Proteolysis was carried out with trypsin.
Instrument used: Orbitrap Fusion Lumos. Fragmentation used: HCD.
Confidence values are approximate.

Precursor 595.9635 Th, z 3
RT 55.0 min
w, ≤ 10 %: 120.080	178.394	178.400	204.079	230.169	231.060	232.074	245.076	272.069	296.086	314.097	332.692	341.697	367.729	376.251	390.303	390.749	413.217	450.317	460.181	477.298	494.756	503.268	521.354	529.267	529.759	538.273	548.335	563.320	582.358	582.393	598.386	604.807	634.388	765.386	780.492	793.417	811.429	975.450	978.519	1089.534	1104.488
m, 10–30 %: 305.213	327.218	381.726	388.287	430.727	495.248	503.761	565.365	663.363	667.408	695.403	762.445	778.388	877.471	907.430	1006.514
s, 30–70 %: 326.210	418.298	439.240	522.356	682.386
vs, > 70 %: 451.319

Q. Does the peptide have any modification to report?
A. Yes; a TMTpro tag on the N-terminus, phosphorylation on S3, carbamidomethylation on C7 and a TMTpro tag on K9.

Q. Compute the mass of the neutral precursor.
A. The value is 1784.869 Da, the product of (m/z − 1.00728) and 3.

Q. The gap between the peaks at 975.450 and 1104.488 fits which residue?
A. Gap: 129.038 | Match: glutamate (E) | Residue mass: 129.043

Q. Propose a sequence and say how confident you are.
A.
1. (tmtpro)-LFS(ph)QDEC(cam)AK(tmtpro) (99%)

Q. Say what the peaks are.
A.
y1	451.32
y2	522.36
y3	682.39
y3 2+	341.70
y4	811.43
b1	418.30
b2	565.37
b5	975.45
b6	1104.49
y4-H2O	793.42
b3-H3PO4	634.39
b4-H3PO4	762.45
b5-H3PO4	877.47
b6-H3PO4	1006.51
a1	390.30
internal-C(cam)A-CO	204.08
internal-C(cam)A	232.07
internal-DE	245.08
imm. F	120.08
intact tag	305.21